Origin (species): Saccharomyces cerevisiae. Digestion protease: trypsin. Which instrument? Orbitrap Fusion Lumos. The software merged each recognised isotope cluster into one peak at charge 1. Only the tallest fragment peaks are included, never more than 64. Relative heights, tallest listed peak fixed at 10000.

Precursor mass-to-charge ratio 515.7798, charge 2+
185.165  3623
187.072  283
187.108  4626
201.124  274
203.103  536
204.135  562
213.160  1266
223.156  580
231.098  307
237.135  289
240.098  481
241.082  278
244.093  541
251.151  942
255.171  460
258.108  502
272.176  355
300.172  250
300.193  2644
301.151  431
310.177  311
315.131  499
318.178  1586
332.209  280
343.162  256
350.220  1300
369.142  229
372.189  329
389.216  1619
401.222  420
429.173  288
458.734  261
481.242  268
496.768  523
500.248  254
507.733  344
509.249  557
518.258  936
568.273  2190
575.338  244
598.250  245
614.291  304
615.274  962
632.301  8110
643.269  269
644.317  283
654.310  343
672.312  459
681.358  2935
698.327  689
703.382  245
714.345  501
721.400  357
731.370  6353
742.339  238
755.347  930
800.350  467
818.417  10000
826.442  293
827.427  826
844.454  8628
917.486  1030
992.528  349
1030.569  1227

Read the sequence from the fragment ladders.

The precursor has m/z 515.7798 and charge 2+, which gives a neutral mass of 1029.545 Da.

In the y series, reading runs from the C-terminus and begins at water plus a proton (19.018):
y2 204.135: +185.117 = a gap that could be G + K
y3 318.178: +114.043 = N
y4 389.216: +71.038 = A
y5 518.258: +129.042 = E
y6 632.301: +114.043 = N
y7 731.370: +99.069 = V
y8 844.454: +113.084 = L/I
Intact peptide (MH+) less the final y ion: 186.10 = a gap that could be W, or S + V

b ladder from the N-terminus, baseline proton = 1.007:
b2 187.108: +186.101 = a gap that could be S + V
b3 300.193: +113.085 = L/I
b? 827.427: +527.234 = a stretch of undetermined residues
The last b ion falls 185.11 short of MH+ minus water, which corresponds to a gap that could be G + K

What the steps support is [186.101 Da]LVNEAN[185.117 Da]; they leave the rest open. I and L are not distinguished.

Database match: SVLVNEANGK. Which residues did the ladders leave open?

SV weighs 186.100, for the gap of 186.101.
GK weighs 185.116, for the gap of 185.117.
The peptide's calculated mass is 1029.545 Da.

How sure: confident, 99%
Peak identities: 204.135 y2, 318.178 y3, 389.216 y4, 518.258 y5, 632.301 y6, 731.370 y7, 844.454 y8, 187.108 b2, 300.193 b3, 827.427 b8, 300.172 y3-H2O, 301.151 y3-NH3, 372.189 y4-NH3, 500.248 y5-H2O, 614.291 y6-H2O, 615.274 y6-NH3, 714.345 y7-NH3, 826.442 y8-H2O, 1030.569 precursor, 185.165 int VL-CO, 213.160 int VL, 244.093 int NE, 315.131 int NEA, 343.162 int VNE, 429.173 int NEAN